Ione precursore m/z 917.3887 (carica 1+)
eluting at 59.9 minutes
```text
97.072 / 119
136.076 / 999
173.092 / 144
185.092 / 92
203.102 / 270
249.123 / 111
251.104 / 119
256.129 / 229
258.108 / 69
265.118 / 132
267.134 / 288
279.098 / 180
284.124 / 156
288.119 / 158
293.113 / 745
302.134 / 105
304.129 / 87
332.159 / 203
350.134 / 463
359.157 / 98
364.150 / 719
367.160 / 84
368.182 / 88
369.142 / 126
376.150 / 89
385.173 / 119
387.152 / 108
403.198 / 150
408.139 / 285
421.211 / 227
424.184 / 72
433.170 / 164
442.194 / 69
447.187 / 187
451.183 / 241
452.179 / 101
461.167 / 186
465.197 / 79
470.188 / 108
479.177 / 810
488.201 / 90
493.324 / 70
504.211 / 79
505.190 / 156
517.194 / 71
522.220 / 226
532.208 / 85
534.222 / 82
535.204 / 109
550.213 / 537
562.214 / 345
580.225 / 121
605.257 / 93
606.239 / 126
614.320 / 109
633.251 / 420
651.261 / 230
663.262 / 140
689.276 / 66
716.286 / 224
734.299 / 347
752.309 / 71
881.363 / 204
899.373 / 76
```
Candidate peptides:
* ADYEATTF [99%]
Modified residues: none
Formula: C41H56N8O16
Theoretical neutral mass: 916.3814 Da
Mass error: -0.0 ppm
Intensity explained: 53%
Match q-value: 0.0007
Organism: Homo sapiens
Peaks accounted for: y2 267.134, y3 368.182, b3 350.134, b4 479.177, b5 550.213, b6 651.261, b7 752.309, y2-H2O 249.123, y4-H2O 421.211, b4-H2O 461.167, b5-H2O 532.208, b6-H2O 633.251, b7-H2O 734.299, a4 451.183, a5 522.220, p-H2O 899.373, int. EAT-H2O 284.124, int. EAT 302.134, int. YEA 364.150, int. DYE 408.139, int. YEAT 465.197, Y immonium 136.076

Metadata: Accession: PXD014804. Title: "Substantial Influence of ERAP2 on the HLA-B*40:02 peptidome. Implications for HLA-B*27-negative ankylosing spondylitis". The material is from Homo sapiens. The sample: strain: HMy2.C1R transfected with HLA-B*40:02; material: B lymphoblastoid cells; extract: HLA class I-bound peptides (W6/32 immunoaffinity, acid elution). The workflow contained no protease digestion step. Mass spectrometer Q Exactive, fragmentation HCD.